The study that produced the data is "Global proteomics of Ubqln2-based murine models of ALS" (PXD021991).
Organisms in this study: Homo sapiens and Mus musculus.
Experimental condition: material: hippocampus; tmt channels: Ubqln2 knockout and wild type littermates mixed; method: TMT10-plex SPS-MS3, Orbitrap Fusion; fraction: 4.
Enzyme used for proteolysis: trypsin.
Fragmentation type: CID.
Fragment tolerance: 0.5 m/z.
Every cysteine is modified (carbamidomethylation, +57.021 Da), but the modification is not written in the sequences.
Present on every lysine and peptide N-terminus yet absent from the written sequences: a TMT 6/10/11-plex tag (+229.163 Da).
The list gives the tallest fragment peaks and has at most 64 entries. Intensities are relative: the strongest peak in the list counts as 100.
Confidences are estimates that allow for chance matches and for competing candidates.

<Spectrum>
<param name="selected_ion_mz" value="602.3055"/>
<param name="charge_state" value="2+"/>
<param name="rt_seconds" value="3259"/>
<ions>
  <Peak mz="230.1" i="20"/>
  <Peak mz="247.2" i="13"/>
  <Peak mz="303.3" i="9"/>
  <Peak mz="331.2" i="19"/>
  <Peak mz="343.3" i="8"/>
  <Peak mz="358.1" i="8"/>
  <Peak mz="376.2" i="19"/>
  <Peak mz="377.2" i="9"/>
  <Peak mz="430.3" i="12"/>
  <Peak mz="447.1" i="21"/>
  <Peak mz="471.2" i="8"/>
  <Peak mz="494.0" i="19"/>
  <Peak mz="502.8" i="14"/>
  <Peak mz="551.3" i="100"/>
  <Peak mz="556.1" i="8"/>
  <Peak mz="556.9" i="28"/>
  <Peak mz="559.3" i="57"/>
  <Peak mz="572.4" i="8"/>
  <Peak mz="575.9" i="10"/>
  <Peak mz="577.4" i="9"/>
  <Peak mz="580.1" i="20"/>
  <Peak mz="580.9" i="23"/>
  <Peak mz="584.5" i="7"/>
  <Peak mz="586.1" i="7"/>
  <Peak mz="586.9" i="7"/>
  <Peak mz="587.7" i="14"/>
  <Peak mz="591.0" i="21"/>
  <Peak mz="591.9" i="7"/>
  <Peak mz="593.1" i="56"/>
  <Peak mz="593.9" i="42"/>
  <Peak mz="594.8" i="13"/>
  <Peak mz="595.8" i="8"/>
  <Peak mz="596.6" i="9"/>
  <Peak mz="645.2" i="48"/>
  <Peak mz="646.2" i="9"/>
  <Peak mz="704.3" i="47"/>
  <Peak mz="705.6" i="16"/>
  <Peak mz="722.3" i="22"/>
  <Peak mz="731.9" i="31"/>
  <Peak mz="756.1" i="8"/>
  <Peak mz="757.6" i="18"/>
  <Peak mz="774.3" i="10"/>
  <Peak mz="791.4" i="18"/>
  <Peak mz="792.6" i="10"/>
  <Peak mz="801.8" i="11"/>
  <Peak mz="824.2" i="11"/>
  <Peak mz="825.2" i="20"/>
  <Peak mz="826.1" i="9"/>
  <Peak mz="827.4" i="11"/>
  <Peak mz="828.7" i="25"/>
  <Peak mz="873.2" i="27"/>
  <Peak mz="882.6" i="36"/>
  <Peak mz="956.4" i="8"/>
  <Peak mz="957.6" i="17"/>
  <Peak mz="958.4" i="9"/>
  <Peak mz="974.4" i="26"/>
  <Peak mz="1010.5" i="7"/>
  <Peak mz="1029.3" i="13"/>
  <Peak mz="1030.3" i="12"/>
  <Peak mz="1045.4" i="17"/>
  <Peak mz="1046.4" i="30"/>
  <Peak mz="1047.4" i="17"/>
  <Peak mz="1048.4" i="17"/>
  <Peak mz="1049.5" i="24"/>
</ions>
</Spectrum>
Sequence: TVEYCFR, probability 0.99
Chemical formula: C51[13C]4H83N12[15N]O15S
Monoisotopic mass: 1202.5957 Da
Precursor mass error: +0.6 ppm
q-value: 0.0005
Species: Mus musculus
Observed mass: 1202.596 Da
Residues whose order the peaks leave open: C5-F6
Peak assignments: a1 303.3; b1 331.2; b2 430.3; b3 559.3; parent-H2O 2+ 593.1; y4 645.2; y4 iso1 646.2; b4-H2O 704.3; b4 722.3; y5 774.3; y6 873.2; b6 1029.3